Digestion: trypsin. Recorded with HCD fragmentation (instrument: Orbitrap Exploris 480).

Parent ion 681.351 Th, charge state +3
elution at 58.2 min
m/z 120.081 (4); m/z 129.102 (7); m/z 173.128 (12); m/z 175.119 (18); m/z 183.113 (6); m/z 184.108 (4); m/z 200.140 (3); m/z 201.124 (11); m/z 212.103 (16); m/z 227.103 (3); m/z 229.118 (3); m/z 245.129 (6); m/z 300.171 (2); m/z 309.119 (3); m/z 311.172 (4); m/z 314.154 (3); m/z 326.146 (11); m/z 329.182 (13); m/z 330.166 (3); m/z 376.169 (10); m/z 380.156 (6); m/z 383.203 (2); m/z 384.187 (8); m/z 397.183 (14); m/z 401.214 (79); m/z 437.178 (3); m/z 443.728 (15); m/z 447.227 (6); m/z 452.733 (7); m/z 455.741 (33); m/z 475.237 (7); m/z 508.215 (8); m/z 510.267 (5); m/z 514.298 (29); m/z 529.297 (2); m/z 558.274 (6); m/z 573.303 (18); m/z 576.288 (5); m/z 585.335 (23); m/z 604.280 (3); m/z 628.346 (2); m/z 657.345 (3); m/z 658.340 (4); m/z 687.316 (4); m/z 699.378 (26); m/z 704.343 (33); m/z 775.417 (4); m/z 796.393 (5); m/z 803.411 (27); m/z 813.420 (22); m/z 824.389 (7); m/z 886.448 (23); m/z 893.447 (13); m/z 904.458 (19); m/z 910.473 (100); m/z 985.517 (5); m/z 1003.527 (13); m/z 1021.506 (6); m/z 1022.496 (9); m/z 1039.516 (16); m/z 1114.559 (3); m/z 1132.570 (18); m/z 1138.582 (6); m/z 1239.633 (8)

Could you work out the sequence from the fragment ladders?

The precursor appears at m/z 681.351 with charge 3+; its neutral mass is 2041.031 Da.

y ladder, starting at 19.018 for water plus a proton, read from the C-terminus:
y1 175.119: +156.101 = R
y3 401.214: +226.095 = possibly E + P (order not shown)
y4 514.298: +113.084 = L/I
y5 585.335: +71.037 = A
y6 699.378: +114.043 = N
y7 813.420: +114.042 = N
y8 910.473: +97.053 = P
y9 1039.516: +129.043 = E
y10 1138.582: +99.066 = V
y11 1239.633: +101.051 = T
Remaining mass between the last y ion and MH+: 802.41 = an unread stretch

In the b series, reading runs from the N-terminus and begins at a proton (1.007):
b2 200.140: +199.133 = possibly A + K (order not shown)
b3 329.182: +129.042 = E
b5 573.303: +244.121 = possibly F + P, or L/I + M (order not shown)
b6 704.343: +131.040 = M
b7 803.411: +99.068 = V
b8 904.458: +101.047 = T
b9 1003.527: +99.069 = V
b10 1132.570: +129.043 = E

The steps fix [199.133]E[244.121]MVTVEPNNAL[226.095]R, where a mass stands for residues that they leave open. L = Leu or Ile.

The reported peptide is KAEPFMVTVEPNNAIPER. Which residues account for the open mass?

The gap of 199.133 is KA, calculated 199.132.
The gap of 244.121 is PF, calculated 244.121.
The gap of 226.095 is PE, calculated 226.095.
Its calculated mass is 2041.030 Da, and the precursor gives 2041.031.

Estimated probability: 0.99
Fragment assignments: 120.08 F immonium; 173.13 int VT-28; 175.12 y1; 183.11 b2-17; 184.11 int PN-28; 200.14 b2; 201.12 int VT; 212.10 int PN; 227.10 int EP; 229.12 int VE; 245.13 int PF; 311.17 b3-18; 326.15 int PNN; 329.18 b3; 330.17 int TVE; 376.17 int PFM; 383.20 y3-18; 384.19 y3-17; 397.18 int PNNA; 401.21 y3; 443.73 b8-18^2; 447.23 y8-17^2; 452.73 b8^2; 455.74 y8^2; 475.24 int PFMV; 510.27 int PNNAI; 514.30 y4; 558.27 b10-17^2; 573.30 b5; 576.29 int PFMVT; 585.34 y5; 687.32 b6-17; 699.38 y6; 704.34 b6; 775.42 a7; 796.39 y7-17; 803.41 b7; 813.42 y7; 886.45 b8-18; 893.45 y8-17; 904.46 b8; 910.47 y8; 985.52 b9-18; 1003.53 b9; 1021.51 y9-18; 1022.50 y9-17; 1039.52 y9; 1114.56 b10-18; 1132.57 b10; 1138.58 y10; 1239.63 y11